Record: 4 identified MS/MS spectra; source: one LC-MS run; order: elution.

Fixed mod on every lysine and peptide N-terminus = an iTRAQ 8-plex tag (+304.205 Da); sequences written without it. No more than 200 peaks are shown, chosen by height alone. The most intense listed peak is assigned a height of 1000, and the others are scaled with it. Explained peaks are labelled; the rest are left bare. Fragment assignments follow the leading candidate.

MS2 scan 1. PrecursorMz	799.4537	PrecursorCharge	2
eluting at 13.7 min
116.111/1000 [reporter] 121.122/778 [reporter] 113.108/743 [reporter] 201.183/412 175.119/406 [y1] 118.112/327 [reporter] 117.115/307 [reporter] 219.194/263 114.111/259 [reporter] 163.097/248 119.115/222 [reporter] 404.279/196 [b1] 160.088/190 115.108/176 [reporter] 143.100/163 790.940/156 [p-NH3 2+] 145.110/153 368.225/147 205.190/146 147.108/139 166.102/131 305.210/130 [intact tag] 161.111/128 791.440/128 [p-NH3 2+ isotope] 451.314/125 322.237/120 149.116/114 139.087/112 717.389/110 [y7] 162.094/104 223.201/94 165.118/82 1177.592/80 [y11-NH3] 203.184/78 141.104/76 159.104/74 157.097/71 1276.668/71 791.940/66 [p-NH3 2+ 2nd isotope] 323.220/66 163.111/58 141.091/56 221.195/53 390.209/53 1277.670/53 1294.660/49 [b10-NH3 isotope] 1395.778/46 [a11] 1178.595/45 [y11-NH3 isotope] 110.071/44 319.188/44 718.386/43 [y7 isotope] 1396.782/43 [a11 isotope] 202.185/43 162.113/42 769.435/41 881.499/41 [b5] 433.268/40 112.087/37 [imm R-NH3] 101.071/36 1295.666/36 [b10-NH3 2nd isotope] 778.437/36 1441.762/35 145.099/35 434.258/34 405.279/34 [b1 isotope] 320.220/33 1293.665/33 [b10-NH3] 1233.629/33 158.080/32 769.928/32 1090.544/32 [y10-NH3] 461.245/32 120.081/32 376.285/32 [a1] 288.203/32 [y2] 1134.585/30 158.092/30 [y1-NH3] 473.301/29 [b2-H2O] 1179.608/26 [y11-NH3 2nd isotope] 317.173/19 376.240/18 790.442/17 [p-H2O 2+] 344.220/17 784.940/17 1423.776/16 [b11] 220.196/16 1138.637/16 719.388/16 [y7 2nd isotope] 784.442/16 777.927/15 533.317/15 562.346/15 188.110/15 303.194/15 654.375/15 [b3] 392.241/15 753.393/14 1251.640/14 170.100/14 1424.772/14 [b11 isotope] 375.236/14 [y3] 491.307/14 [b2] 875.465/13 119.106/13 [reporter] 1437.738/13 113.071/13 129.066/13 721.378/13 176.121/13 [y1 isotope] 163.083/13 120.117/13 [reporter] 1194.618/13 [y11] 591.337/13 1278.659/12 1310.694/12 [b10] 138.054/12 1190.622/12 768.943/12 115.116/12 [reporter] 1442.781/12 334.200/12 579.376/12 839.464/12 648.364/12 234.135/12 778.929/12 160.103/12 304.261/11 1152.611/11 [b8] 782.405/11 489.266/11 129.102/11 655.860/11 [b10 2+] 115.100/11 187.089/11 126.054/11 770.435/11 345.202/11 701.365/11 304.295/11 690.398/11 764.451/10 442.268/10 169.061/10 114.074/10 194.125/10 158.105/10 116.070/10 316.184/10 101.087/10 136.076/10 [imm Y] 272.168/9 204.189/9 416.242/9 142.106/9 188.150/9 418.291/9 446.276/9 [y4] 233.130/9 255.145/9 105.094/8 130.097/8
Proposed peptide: VSYARPSSASIR (very strong)
Backbone bonds with an ion: 8 of 11 | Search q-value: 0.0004 | Order not shown by the fragments: A4-R5, P6-S8

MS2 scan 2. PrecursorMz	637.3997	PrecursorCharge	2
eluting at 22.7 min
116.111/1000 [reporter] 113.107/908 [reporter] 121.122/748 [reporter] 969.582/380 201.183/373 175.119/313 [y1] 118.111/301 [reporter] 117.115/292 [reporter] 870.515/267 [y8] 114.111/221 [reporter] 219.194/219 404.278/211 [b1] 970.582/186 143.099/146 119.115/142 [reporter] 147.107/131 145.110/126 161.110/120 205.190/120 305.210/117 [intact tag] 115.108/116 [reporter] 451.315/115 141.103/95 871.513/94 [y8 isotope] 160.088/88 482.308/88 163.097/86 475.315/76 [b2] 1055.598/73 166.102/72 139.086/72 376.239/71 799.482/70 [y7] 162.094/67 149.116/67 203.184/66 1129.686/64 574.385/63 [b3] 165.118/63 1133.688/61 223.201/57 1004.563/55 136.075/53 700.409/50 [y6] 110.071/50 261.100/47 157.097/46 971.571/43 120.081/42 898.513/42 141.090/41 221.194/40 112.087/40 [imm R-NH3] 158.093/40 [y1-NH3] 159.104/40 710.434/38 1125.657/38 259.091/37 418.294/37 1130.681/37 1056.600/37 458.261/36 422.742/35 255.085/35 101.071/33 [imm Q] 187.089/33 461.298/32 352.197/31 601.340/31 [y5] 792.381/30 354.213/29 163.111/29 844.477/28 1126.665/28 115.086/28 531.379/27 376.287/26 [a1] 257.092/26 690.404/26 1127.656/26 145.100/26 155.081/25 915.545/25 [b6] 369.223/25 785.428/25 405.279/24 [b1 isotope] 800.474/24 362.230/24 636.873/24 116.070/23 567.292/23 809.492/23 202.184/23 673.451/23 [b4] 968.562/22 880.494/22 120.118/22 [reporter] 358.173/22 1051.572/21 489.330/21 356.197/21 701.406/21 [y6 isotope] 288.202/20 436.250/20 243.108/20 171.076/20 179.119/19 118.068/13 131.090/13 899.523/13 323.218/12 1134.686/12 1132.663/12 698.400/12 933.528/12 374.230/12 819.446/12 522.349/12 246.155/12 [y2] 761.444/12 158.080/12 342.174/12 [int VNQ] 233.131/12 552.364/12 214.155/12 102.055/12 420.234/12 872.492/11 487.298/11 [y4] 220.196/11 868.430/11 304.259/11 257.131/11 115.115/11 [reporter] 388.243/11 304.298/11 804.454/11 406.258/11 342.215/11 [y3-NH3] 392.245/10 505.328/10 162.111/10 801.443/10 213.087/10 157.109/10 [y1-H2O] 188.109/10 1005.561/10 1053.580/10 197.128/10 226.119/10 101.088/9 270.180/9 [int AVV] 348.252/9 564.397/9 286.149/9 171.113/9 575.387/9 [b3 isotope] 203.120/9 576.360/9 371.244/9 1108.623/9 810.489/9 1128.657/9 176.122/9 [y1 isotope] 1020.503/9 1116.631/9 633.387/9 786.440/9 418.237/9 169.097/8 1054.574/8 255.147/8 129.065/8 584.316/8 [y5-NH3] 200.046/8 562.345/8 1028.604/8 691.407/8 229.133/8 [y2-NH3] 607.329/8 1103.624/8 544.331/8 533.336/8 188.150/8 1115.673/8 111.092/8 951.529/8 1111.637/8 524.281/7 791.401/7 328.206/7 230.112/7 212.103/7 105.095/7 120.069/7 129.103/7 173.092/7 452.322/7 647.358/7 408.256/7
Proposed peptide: VAVVNQIAR (very strong)
Backbone bonds with an ion: 8 of 8 | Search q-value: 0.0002 | Order not shown by the fragments: none
Further peaks fit a co-eluting peptide: AISPMVPVR (2+), giving b2 = 489.330, y6 = 698.400, y7 = 785.428, b5 = 804.454, y8 = 898.513

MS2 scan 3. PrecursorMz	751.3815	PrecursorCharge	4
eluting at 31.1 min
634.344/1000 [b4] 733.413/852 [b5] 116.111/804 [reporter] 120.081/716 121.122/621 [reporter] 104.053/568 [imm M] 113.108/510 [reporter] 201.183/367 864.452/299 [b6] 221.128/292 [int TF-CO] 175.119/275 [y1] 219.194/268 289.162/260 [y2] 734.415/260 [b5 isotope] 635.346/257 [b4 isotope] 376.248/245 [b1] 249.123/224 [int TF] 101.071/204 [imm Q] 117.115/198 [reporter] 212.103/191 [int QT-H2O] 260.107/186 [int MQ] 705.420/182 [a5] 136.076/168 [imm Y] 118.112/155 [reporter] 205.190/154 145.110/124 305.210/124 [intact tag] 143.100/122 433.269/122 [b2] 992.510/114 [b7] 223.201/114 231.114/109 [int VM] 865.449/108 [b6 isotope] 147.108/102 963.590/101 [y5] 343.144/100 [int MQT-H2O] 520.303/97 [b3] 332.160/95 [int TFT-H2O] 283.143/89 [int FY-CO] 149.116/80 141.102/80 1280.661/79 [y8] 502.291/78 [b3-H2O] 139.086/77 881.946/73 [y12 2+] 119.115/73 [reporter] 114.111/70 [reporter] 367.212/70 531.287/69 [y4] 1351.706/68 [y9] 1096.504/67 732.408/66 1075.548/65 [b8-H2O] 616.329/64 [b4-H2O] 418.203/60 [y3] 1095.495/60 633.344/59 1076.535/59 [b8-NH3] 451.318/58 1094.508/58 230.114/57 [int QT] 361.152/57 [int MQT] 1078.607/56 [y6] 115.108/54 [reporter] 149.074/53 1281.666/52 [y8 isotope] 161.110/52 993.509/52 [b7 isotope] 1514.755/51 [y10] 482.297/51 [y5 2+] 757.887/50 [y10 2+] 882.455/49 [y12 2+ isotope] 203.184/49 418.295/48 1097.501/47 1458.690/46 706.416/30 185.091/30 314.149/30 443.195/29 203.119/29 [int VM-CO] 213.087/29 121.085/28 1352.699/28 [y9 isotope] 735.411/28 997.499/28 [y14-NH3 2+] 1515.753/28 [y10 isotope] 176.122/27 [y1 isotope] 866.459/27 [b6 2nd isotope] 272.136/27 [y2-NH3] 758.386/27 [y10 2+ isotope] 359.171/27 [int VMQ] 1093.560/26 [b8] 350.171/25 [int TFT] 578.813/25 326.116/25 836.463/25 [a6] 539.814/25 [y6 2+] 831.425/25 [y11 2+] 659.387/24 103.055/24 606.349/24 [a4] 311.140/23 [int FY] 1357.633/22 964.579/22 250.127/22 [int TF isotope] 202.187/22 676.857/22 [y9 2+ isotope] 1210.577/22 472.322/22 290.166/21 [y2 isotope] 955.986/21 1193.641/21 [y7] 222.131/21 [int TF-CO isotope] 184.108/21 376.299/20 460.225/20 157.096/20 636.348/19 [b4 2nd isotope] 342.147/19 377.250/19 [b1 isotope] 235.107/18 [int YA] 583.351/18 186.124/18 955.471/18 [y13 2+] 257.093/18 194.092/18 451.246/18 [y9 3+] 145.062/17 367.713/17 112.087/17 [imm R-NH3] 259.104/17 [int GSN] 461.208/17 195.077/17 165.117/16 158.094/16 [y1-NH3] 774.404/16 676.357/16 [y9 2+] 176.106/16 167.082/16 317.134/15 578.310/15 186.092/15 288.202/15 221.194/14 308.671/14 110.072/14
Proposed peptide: AGSNVMQTFTFYASDDKLENR (very strong)
Backbone bonds with an ion: 20 of 20 | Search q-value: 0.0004 | Order not shown by the fragments: none

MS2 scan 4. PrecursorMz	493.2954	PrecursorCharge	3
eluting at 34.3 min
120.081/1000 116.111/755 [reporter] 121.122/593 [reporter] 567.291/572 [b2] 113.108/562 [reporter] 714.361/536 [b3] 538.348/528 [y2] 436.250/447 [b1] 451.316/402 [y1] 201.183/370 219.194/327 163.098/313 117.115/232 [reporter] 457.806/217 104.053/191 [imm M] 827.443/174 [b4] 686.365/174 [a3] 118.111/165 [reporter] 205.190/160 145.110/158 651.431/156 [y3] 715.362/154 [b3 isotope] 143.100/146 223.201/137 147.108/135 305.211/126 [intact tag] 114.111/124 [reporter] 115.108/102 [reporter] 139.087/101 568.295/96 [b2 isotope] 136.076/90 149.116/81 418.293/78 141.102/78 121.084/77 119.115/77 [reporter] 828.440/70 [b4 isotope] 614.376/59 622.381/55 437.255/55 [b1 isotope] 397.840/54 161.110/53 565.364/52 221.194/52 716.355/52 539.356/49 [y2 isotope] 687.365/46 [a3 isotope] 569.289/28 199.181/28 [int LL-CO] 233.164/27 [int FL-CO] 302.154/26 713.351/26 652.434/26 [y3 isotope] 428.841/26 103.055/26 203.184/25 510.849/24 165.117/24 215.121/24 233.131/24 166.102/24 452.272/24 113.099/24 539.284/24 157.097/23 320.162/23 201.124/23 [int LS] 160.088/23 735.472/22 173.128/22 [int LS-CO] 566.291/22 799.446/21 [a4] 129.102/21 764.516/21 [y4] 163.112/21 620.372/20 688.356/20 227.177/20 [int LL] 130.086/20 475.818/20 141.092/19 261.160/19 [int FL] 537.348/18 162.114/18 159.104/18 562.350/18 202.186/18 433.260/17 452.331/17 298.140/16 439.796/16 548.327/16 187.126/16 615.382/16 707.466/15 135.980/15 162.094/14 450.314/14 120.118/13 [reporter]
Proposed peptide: MMFLLSK (very strong)
Backbone bonds with an ion: 6 of 6 | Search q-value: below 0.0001 | Order not shown by the fragments: none

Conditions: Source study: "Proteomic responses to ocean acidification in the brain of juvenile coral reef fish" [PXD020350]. The sample material stems from Acanthochromis polyacanthus. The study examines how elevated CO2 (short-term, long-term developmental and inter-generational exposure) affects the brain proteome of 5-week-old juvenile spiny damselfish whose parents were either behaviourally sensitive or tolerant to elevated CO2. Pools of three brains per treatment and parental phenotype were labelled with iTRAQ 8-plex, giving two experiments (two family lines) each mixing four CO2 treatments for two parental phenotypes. Sample conditions: material: whole brain; time: juvenile, 5 weeks old; extract: protein, tryptic peptides, SCX fractionated; mixed channels: control and elevated CO2 (short-term, long-term, inter-generational) for sensitive and tolerant parental phenotypes. Protease used: trypsin. Spectra from Q Exactive HF.